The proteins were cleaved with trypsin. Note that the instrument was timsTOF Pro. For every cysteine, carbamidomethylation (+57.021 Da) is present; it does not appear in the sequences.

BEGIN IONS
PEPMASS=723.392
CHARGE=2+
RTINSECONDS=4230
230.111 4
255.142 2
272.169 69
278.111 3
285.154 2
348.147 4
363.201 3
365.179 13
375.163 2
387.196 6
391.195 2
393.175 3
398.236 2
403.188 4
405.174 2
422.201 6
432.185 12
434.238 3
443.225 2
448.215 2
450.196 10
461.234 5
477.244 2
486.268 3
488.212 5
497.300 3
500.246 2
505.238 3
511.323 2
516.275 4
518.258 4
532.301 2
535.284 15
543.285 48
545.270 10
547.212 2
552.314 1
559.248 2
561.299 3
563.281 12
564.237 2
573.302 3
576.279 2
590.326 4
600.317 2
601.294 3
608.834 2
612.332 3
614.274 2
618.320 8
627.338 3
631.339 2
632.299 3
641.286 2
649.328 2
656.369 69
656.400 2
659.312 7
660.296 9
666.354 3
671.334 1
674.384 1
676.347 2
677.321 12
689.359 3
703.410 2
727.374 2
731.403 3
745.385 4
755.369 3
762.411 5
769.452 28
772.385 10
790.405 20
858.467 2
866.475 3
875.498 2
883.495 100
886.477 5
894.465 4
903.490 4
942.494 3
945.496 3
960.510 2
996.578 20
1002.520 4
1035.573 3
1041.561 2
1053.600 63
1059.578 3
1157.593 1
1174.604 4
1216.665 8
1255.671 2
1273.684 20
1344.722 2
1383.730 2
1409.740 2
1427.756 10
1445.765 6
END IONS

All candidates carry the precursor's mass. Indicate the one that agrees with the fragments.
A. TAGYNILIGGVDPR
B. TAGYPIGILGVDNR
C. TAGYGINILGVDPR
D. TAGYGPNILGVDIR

Answer: C
Matches (b and y ions) = 16 for A, 7 for B, 23 for C and 9 for D.

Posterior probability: 99%
Marked peaks: 883.495 -> y8, 656.369 -> y6, 272.169 -> y2, 1053.600 -> y10, 543.285 -> y5, 769.452 -> y7, 790.405 -> b8, 996.578 -> y9, 1273.684 -> y12, 535.284 -> a6, 365.179 -> a4, 563.281 -> b6, 432.185 -> b5-H2O, 677.321 -> b7, 450.196 -> b5, 545.270 -> b6-H2O, 660.296 -> b7-NH3, 1216.665 -> y11, 659.312 -> b7-H2O, 387.196 -> y3, 1445.765 -> parent, 422.201 -> a5, 762.411 -> a8, 230.111 -> b3, 903.490 -> b9, 1174.604 -> b12, 486.268 -> y4, 278.111 -> internal GYG, 393.175 -> b4, 1059.578 -> b11, 866.475 -> y8-NH3, 942.494 -> b10-H2O, 1255.671 -> y12-H2O, 448.215 -> internal YGIN, 649.328 -> a7, 255.142 -> y2-NH3, 608.834 -> y11++, 391.195 -> internal GYGI, 1344.722 -> y13, 398.236 -> internal GINI, 600.317 -> y11-NH3++, 875.498 -> a9, 285.154 -> internal GIN, 1041.561 -> b11-H2O, 960.510 -> b10, 375.163 -> b4-H2O